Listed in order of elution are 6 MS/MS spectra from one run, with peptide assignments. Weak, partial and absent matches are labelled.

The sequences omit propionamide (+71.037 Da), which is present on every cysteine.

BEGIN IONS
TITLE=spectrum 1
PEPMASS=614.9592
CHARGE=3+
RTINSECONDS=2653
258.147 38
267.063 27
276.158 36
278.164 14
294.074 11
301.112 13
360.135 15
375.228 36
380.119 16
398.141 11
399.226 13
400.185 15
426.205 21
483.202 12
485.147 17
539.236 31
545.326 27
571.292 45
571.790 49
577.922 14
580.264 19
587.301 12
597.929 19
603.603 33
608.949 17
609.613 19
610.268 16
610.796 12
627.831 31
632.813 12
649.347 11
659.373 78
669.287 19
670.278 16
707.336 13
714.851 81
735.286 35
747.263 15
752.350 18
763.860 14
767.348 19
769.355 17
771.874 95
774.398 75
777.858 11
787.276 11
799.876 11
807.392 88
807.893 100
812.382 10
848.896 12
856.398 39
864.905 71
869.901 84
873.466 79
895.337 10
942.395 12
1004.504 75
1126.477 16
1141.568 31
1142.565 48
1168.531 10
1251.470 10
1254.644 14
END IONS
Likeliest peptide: NDANCIHMVDNGIVEK (99%)
Modified residues: only the fixed ones | Elemental formula: C75H123N23O27S2 | Calculated monoisotopic mass: 1841.8400 Da | Mass error: +8.5 ppm | Explained intensity: 63% | Source protein: Rap1 GTPase-GDP dissociation stimulator 1 (RAP1GDS1, P52306) | Species: Homo sapiens | Precursor neutral mass: 1841.856 Da
Peak annotations:
ion	m/z
y2-H2O	258.147
y2	276.158
b3	301.112
internal ANC	360.135
y3	375.228
internal GIVE	399.226
internal DNGI	400.185
internal HMVD	483.202
internal NCIH	539.236
y5	545.326
y10 2+	571.292
y10 2+ isotope	571.790
p-H2O 3+	608.949
y11 2+	627.831
y6	659.373
y12 2+	714.851
y13 2+	771.874
y7	774.398
y14 2+	807.392
y14 2+ isotope	807.893
y15-NH3 2+	856.398
y15 2+	864.905
y8	873.466
y9	1004.504
y10	1141.568
y11	1254.644

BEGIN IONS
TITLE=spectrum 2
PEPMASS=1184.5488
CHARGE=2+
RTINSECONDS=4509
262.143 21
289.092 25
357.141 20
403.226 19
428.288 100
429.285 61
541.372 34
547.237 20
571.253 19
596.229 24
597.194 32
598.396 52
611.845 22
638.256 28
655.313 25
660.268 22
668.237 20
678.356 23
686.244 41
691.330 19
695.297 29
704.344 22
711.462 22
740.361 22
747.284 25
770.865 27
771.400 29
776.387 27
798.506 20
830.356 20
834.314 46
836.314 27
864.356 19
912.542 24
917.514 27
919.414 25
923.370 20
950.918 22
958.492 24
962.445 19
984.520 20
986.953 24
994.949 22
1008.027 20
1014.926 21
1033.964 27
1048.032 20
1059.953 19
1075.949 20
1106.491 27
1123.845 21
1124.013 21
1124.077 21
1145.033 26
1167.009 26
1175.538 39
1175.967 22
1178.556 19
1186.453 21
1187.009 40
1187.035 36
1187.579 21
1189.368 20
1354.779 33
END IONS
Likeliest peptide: QDMEQAMTSSEM[Oxidation]ANSLGLPALK (50%); QDMEQAM[Oxidation]TSSEMANSLGLPALK (35%)
The peaks do not settle the modification site.
Source protein: ADP-ribosylation factor-like protein 1 (ARL1, P40616) | Species: Homo sapiens | Precursor neutral mass: 2367.083 Da
Peak annotations under the best match:
ion	m/z
y4	428.288
y5	541.372
y6	598.396
b6-NH3	686.244
y8	798.506
b7	834.314
y9	912.542
p-H2O 2+	1175.538

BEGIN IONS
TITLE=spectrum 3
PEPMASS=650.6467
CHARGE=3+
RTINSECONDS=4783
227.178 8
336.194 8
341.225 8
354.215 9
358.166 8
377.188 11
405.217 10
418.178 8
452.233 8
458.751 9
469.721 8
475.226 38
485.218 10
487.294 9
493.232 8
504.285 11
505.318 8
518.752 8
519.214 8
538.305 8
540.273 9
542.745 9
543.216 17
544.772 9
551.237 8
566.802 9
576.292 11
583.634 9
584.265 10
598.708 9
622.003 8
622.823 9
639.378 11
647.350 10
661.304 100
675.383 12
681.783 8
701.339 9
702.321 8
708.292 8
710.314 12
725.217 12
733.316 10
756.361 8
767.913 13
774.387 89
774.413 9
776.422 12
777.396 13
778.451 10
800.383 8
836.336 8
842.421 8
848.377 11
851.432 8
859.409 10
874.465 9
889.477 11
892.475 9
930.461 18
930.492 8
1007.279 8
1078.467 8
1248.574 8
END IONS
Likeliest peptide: AQGVLFDCDGVLWNGER (90%)
Modified residues: only the fixed ones | Elemental formula: C85H128N24O27S | Calculated monoisotopic mass: 1948.9101 Da | Mass error: +4.2 ppm | Explained intensity: 29% | Source protein: Chronophin (PDXP, Q96GD0) | Species: Homo sapiens | Precursor neutral mass: 1948.918 Da
Peak annotations:
ion	m/z
y4	475.226
y5	661.304
y6	774.387
y8	930.492

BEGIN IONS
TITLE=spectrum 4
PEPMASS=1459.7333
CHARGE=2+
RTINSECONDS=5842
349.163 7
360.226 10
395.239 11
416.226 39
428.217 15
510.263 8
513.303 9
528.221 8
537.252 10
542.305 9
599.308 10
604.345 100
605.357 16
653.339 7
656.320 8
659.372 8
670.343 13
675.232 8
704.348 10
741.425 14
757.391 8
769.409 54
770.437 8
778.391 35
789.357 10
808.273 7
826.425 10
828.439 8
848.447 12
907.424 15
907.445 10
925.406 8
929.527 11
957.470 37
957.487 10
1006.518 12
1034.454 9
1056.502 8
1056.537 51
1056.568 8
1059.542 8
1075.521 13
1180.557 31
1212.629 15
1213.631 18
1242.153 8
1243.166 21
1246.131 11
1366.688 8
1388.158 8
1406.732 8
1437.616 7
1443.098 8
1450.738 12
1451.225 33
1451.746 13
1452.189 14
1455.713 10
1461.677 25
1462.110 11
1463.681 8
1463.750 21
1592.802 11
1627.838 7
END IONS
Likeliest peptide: VAEQLEVGMVGVNEGLISSVECPFGGVK (99%)
Modified residues: only the fixed ones | Elemental formula: C127H208N32O42S2 | Calculated monoisotopic mass: 2917.4565 Da | Mass error: -1.5 ppm | Explained intensity: 54% | Source protein: Succinate-semialdehyde dehydrogenase, mitochondrial (ALDH5A1, P51649) | Species: Homo sapiens | Precursor neutral mass: 2917.452 Da
Peak annotations:
ion	m/z
y4	360.226
b4	428.217
y6	604.345
b6	670.343
b7	769.409
y7	778.391
b8	826.425
y8	907.445
b9	957.470
y9	1006.518
b10	1056.537
y21 2+	1075.521
y11	1180.557
b12	1212.629
b12 isotope	1213.631
y24 2+	1246.131
y13	1406.732
p-H2O 2+	1450.738
p-NH3 2+	1451.225
b14	1455.713
y14	1463.750
y15	1592.802

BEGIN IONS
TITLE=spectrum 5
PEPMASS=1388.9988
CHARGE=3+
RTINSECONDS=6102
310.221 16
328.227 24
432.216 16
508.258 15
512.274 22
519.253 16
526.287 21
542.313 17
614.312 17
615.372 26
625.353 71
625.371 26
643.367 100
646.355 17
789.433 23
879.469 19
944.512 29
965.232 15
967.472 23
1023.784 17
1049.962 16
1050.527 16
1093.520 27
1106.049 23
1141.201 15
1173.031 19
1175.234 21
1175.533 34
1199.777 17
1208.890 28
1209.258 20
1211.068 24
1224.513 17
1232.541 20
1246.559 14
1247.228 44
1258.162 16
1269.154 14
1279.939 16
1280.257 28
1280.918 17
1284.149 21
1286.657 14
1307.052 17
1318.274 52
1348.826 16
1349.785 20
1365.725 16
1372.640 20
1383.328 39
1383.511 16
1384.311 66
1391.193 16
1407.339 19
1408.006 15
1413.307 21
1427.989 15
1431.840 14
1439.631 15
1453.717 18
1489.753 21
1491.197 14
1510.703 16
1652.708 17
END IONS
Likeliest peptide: LTIVDTPGFGDAVNNTECWKPVAEYIDQQFEQYFR (60%)
Precursor neutral mass: 4163.975 Da
Peak annotations:
ion	m/z
b3	328.227
b5	542.313
a6	615.372
b6-H2O	625.353
b6	643.367
b9	944.512
y18 2+	1211.068
b13	1286.657
p-NH3 3+	1383.328
b27 2+	1510.703

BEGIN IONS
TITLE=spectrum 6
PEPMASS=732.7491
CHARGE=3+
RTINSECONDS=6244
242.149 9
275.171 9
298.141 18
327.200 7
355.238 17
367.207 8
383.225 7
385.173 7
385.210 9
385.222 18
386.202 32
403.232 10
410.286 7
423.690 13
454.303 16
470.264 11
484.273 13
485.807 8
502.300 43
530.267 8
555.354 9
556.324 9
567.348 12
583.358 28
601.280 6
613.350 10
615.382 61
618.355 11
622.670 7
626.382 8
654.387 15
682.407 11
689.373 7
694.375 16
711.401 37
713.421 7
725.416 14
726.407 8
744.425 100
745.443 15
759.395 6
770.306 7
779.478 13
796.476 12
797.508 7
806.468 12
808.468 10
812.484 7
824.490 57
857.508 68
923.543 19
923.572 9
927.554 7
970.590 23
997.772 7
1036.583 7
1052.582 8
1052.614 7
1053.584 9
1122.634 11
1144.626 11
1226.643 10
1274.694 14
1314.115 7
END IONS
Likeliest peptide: LQLVEAGLVECLLEIVQQK (99%)
Modified residues: only the fixed ones | Elemental formula: C98H170N24O30S | Calculated monoisotopic mass: 2195.2235 Da | Mass error: +0.9 ppm | Explained intensity: 62% | Source protein: Rap1 GTPase-GDP dissociation stimulator 1 (RAP1GDS1, P52306) | Species: Homo sapiens | Precursor neutral mass: 2195.225 Da
Peak annotations:
ion	m/z
b2	242.149
y2	275.171
b3	355.238
y3-H2O	385.222
y3-NH3	386.202
y3	403.232
b4	454.303
internal QLVE	470.264
y8 2+	485.807
y4	502.300
internal ECLL	530.267
y5	615.382
b6	654.387
b7-NH3	694.375
b7	711.401
y6-H2O	726.407
y6	744.425
b8-H2O	806.468
b8	824.490
y7	857.508
b9	923.543
y8	970.590
b10	1052.614
y9	1144.626
b11	1226.643

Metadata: Species of origin: Homo sapiens. Peptides were produced with trypsin as the protease. These spectra were measured on timsTOF Pro.